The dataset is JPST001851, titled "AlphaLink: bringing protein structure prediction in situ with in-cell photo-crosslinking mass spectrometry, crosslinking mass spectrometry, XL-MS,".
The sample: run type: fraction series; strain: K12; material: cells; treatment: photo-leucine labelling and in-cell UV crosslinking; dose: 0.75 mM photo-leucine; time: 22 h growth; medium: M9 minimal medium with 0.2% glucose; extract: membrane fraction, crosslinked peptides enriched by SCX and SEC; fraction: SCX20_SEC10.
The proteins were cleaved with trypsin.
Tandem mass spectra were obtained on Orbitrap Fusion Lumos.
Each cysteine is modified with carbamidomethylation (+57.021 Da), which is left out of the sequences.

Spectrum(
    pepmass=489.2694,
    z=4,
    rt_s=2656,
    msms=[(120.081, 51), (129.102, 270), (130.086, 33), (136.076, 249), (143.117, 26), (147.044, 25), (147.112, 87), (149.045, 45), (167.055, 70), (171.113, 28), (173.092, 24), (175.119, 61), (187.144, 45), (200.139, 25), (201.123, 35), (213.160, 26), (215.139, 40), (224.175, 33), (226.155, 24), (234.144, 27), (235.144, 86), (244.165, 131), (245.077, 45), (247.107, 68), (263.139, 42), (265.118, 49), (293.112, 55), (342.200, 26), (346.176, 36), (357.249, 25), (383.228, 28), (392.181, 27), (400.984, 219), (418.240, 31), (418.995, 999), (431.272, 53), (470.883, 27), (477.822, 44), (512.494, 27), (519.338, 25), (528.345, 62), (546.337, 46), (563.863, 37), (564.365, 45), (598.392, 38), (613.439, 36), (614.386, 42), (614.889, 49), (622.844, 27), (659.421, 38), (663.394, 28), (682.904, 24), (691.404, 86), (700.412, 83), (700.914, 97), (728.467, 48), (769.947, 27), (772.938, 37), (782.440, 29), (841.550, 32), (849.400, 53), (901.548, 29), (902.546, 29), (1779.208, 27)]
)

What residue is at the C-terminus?
Lysine, i.e. K.

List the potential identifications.
1) EYVYGDTATLLDKKLPK 0.99

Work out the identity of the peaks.
147.112 (y1) | 244.165 (y2) | 357.249 (y3) | 613.439 (y5) | 728.467 (y6) | 841.550 (y7) | 477.822 (y8(2+)) | 528.345 (y9(2+)) | 563.863 (y10(2+)) | 614.386 (y11(2+)) | 700.412 (y13(2+)) | 293.112 (b2) | 392.181 (b3) | 129.102 (y1-18) | 130.086 (y1-17) | 226.155 (y2-18) | 519.338 (y9-18(2+)) | 691.404 (y13-18(2+)) | 772.938 (y14-18(2+)) | 265.118 (a2) | 342.200 (internal LLD) | 136.076 (imm. Y) | 564.365 (y10(2+) isotope) | 614.889 (y11(2+) isotope) | 700.914 (y13(2+) isotope)

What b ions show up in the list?
b2 and b3.

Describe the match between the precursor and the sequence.
From the calculated m/z, 489.2687, an error of +1.3 ppm follows.

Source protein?
Anaerobic C4-dicarboxylate transporter DcuB (dcuB, P0ABP1), residues 217 to 233.